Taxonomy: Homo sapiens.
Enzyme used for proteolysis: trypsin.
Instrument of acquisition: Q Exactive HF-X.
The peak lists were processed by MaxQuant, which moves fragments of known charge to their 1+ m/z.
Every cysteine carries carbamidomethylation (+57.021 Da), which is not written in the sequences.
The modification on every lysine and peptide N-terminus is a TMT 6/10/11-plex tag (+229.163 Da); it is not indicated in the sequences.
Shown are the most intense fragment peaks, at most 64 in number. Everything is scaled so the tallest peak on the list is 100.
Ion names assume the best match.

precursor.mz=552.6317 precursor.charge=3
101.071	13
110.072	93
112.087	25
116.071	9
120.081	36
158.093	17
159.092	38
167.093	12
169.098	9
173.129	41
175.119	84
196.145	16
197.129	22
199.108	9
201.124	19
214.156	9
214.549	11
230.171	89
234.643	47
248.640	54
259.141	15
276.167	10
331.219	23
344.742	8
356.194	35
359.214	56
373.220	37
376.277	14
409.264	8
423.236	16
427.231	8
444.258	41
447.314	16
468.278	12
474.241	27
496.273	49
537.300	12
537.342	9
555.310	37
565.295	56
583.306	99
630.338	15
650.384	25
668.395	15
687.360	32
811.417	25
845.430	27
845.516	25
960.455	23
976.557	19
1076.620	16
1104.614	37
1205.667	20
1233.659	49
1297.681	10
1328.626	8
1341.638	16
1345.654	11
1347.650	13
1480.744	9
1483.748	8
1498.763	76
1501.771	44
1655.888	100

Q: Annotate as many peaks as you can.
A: 101.07 = Q immonium, 112.09 = R-NH3 immonium, 120.08 = F immonium, 158.09 = y1-NH3, 175.12 = y1, 230.17 = tag ion, 259.14 = y2-NH3, 276.17 = y2, 331.22 = a1, 359.21 = b1, 423.24 = y3, 845.52 = b3, 976.56 = b4, 1076.62 = a5, 1104.61 = b5, 1205.67 = a6, 1233.66 = b6, 1297.68 = y8, 1655.89 = p

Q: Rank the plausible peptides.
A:
1. EKEMQEFTR: 0.99

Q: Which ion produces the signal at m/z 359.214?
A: The peak at m/z 359.214 is the ion b1, which here means the first residue (E), charge 1+.

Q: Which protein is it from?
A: HIRA-interacting protein 3 (HIRIP3, Q9BW71), residues 4 to 12.

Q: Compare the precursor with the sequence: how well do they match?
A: The calculated value is m/z 552.6324, and the resulting error is -1.3 ppm.

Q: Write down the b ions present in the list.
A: b1, b3, b4, b5 and b6.